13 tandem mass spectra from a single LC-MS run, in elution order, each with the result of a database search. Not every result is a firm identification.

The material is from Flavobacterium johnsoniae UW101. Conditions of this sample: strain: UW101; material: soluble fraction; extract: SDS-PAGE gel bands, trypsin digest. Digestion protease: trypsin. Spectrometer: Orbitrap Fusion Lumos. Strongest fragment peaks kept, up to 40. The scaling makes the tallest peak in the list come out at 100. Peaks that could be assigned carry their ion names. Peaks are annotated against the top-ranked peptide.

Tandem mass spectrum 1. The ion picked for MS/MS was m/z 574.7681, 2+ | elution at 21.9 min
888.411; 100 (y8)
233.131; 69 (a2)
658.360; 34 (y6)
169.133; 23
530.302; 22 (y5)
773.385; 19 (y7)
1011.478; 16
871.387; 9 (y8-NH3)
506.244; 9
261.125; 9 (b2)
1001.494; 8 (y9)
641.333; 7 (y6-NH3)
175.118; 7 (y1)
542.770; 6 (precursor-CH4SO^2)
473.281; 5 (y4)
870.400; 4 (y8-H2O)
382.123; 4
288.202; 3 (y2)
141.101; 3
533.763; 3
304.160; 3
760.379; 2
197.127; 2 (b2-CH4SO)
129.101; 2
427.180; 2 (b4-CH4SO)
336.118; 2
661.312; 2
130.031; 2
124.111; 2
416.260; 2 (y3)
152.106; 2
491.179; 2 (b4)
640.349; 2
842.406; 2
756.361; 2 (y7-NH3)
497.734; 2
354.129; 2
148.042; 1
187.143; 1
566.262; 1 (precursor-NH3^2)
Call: M[+15.9949]IN[+0.9840]DQGGQIR [confident]
PTMs: oxidation on M1 and deamidation on N3 | Calculated monoisotopic mass: 1147.5292 Da | Cleavages seen: 9 of 9 | Stretches of unproven order: none

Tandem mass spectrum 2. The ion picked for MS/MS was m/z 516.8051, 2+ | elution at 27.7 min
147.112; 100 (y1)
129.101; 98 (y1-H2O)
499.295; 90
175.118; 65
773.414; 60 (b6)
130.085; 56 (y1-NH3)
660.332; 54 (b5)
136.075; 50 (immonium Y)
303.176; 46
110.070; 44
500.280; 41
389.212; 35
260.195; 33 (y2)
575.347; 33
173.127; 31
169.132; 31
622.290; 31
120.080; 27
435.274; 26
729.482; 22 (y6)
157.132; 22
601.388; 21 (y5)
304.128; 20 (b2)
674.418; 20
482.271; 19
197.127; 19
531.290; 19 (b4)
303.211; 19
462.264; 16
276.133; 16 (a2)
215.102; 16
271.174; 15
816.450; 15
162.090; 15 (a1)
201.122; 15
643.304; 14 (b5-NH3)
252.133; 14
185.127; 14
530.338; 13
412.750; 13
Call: [+26.0157]-YNKVEIIK [leaning]

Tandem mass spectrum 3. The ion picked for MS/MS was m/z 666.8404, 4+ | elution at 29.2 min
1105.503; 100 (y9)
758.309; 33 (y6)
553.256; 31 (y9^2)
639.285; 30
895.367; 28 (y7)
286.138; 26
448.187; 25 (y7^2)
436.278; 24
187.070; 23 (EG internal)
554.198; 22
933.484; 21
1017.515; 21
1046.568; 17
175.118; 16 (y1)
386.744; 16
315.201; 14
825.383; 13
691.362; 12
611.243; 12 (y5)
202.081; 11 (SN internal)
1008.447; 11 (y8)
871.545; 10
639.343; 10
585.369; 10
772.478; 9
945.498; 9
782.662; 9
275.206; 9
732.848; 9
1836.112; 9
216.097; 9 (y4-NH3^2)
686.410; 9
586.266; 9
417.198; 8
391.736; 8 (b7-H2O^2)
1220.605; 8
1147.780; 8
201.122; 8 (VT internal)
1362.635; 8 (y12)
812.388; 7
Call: FRKPGTLVTSNTSGIPIHFM[+31.9898]SEGR [doubtful]

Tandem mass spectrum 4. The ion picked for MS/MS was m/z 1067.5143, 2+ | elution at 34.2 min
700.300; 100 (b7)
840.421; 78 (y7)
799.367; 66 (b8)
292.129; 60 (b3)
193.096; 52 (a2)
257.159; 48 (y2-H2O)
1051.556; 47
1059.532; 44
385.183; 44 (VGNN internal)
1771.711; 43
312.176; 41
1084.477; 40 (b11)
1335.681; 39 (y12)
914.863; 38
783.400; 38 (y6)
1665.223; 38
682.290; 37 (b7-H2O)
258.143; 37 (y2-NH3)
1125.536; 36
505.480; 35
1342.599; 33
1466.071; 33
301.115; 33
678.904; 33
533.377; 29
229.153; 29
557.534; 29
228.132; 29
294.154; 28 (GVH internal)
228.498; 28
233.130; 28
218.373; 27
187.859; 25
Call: GYAN[+0.9840]GVHVGNNPLGPFTYQK [leaning]

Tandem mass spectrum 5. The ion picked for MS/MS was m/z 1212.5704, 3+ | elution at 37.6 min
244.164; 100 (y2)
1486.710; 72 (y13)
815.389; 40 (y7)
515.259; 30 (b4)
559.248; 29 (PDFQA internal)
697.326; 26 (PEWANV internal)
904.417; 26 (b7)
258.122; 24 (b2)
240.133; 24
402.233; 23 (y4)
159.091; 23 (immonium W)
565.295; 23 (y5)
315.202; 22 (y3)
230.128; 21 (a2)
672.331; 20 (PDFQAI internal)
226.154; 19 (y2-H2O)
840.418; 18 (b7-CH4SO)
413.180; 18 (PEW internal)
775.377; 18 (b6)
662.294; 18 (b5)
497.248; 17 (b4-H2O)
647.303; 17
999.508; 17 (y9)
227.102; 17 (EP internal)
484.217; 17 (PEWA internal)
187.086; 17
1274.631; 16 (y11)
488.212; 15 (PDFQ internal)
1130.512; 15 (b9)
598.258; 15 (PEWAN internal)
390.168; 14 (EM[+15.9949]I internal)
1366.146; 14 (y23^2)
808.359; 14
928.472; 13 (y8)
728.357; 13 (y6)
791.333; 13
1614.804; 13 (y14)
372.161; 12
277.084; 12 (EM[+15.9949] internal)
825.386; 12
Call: AWKEM[+15.9949]IEPEWANVQYEKPDFQAISYYSAPK as its M+1 isotope [confident]
PTMs: oxidation on M5 | Calculated monoisotopic mass: 3633.7126 Da | Cleavages seen: 17 of 29 | Stretches of unproven order: A1-W2, K3-E4, P8-E9, W10-E16, P18-D19, F20-Q21, P29-K30

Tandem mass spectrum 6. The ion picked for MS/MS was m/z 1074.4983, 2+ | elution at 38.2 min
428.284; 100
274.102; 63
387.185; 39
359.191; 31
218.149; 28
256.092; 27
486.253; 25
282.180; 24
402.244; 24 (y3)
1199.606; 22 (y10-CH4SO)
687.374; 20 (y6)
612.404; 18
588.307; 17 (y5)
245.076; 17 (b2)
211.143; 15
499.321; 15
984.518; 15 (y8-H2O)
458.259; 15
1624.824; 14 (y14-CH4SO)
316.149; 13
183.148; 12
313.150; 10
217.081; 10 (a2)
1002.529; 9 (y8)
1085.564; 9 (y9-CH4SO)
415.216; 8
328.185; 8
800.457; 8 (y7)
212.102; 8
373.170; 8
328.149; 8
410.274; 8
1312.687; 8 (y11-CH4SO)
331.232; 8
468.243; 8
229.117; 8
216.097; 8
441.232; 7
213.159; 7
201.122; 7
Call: DESQPNTLNM[+15.9949]W[+15.9949]IVADNLR [tentative]

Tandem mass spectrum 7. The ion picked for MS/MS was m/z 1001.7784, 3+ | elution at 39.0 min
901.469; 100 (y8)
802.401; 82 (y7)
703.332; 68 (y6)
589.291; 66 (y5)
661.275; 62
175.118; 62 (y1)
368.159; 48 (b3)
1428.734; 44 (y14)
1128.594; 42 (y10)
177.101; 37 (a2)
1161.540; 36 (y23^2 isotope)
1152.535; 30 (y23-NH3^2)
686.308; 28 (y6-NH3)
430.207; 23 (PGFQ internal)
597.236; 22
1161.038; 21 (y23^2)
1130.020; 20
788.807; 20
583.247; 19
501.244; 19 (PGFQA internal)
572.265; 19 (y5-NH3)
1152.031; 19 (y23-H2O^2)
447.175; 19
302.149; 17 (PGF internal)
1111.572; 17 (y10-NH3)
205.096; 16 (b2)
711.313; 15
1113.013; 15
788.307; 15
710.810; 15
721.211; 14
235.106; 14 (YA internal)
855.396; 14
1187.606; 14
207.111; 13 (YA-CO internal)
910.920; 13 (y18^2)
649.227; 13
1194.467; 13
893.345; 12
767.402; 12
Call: GFYAEDPGFQAPAADGSGVQVVVNPTSER + a calcium ion in place of two protons (+37.947 Da) (site open) [tentative]

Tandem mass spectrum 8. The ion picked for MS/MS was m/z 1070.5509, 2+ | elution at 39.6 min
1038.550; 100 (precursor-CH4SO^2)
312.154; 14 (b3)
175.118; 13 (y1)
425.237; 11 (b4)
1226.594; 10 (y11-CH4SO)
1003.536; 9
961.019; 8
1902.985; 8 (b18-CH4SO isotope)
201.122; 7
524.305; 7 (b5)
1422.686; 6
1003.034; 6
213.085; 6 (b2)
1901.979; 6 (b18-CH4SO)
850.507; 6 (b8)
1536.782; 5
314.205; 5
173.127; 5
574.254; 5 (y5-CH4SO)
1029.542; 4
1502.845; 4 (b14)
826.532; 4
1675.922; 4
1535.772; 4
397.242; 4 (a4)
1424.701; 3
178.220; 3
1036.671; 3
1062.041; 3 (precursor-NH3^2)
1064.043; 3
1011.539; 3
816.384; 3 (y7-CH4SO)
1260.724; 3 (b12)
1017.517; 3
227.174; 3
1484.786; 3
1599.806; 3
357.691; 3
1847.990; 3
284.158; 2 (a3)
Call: [+26.0157]-EGVLVIGRPIAEIESNM[+15.9949]DR [tentative]

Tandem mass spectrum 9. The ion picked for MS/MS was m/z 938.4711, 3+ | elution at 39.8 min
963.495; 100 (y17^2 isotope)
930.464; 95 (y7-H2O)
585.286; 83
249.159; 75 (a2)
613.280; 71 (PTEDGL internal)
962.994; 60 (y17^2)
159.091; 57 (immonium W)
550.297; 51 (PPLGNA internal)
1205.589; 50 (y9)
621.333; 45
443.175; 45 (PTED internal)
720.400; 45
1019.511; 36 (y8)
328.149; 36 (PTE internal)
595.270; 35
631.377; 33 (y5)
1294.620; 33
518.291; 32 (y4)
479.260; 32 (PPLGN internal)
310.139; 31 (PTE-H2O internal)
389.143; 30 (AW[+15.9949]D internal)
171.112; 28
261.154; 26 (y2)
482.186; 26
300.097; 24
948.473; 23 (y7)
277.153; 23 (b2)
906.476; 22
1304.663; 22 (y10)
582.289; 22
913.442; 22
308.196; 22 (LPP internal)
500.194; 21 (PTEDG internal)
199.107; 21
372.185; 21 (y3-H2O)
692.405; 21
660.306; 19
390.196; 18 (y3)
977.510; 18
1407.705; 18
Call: YLPTEDGLPPLGNAAVWAW[+15.9949]DIKENK [tentative]

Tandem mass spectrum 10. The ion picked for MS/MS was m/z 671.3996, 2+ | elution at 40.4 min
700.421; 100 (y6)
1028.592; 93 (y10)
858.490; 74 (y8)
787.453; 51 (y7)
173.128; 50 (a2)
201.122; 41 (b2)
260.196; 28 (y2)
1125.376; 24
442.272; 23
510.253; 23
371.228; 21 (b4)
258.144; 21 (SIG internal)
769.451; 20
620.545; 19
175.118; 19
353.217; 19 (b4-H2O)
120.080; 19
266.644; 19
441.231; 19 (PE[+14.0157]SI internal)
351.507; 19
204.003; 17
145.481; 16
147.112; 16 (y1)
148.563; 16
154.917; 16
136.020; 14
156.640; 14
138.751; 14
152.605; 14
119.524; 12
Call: ISIGLASPE[+14.0157]SILK [fairly confident]
PTMs: methylation on E9 | Calculated monoisotopic mass: 1340.7915 Da | Cleavages seen: 8 of 12 | Stretches of unproven order: I1-S2, P8-I11

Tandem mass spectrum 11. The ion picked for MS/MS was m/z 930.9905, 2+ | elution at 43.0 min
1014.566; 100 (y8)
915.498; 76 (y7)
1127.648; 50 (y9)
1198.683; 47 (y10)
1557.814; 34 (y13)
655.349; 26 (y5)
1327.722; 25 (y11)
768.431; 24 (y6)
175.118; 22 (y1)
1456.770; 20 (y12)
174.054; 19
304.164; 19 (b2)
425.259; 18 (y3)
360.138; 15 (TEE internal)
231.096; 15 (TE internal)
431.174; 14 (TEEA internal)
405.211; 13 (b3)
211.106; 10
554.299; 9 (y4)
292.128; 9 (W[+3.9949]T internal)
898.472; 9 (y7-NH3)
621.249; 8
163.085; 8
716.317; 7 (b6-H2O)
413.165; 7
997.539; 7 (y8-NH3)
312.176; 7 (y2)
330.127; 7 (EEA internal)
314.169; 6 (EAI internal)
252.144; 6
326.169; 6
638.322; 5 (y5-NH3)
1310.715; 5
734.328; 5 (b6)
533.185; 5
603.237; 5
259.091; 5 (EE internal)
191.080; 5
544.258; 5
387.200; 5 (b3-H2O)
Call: IW[+3.9949]TEEAIVFITELHR [fairly confident]
PTMs: oxidation to kynurenine on W2 | Calculated monoisotopic mass: 1859.9781 Da | Cleavages seen: 13 of 14 | Stretches of unproven order: I1-W2

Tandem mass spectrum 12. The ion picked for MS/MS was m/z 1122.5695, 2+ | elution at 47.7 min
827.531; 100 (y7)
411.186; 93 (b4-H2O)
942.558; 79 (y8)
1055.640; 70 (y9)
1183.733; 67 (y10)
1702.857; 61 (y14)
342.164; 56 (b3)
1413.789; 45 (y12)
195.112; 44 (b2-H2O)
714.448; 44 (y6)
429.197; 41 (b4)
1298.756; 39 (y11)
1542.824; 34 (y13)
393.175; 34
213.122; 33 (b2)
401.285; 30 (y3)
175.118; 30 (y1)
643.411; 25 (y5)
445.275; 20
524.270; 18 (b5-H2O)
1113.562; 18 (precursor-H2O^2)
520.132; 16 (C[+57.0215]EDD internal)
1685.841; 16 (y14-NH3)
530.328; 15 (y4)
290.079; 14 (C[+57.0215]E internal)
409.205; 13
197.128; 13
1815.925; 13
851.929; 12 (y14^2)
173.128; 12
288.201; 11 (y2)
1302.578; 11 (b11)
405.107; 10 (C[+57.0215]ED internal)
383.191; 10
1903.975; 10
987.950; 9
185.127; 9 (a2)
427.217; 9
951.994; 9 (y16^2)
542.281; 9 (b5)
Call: [+42.0106]-IGESIC[+57.0215]EDDKLDLALEILR [fairly confident]
PTMs: acetylation on the N-terminus and carbamidomethylation on C6 | Calculated monoisotopic mass: 2243.1355 Da | Cleavages seen: 17 of 18 | Stretches of unproven order: I1-G2

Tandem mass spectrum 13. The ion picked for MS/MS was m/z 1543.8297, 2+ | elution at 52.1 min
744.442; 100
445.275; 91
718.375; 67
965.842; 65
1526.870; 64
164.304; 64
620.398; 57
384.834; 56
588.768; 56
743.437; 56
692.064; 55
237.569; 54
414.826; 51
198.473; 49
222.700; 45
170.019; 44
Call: unknown